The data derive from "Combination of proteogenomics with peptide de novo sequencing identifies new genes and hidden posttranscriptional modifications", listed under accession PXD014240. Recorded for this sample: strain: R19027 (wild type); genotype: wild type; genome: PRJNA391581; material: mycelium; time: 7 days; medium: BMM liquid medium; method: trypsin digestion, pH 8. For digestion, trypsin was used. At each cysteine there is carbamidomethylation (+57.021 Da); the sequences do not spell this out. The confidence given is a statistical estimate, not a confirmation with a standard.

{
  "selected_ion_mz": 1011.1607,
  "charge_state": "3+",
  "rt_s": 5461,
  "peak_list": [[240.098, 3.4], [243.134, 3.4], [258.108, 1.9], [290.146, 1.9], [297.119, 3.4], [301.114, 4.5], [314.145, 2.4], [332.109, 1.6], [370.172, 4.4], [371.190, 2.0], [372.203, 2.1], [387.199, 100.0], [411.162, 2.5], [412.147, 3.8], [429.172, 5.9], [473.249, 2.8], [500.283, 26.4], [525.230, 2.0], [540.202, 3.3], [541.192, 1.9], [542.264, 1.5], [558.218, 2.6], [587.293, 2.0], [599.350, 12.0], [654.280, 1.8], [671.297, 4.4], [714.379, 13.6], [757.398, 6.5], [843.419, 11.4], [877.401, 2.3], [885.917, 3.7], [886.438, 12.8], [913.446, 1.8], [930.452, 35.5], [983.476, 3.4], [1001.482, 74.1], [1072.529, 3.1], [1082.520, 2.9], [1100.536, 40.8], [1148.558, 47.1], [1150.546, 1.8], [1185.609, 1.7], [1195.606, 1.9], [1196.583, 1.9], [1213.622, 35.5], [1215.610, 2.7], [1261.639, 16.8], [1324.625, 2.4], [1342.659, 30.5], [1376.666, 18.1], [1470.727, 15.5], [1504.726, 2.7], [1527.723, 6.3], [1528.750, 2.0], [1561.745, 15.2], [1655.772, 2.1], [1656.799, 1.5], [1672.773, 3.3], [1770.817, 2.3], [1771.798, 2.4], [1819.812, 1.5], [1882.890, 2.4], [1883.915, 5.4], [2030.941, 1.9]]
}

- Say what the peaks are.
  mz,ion
290.146,y2
387.199,y3
500.283,y4
599.350,y5
714.379,y6
843.419,y7
930.452,y8
1148.558,y10
1261.639,y11
1376.666,y12
1504.726,y13
1561.745,y14
372.203,b3
473.249,b4
587.293,b6
757.398,b8
886.438,b9
1100.536,b11
1213.622,b12
1342.659,b13
1470.727,b14
1770.817,b17
885.917,b17^2
1883.915,b18
370.172,y3-17
1672.773,y15-17
314.145,b7-17^2
1082.520,b11-18
1195.606,b12-18
1196.583,b12-17
877.401,b17-17^2
1150.546,b22-18^2
240.098,internal EQ-18
243.134,internal LE
258.108,internal EQ
301.114,internal GQD
332.109,internal SED
371.190,internal LEQ
429.172,internal QGQD

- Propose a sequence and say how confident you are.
  KGWTGGGLEDVLEQGQDLFASEDVIPDR (99%)

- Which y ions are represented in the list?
  y2, y3, y4, y5, y6, y7, y8, y10, y11, y12, y13 and y14.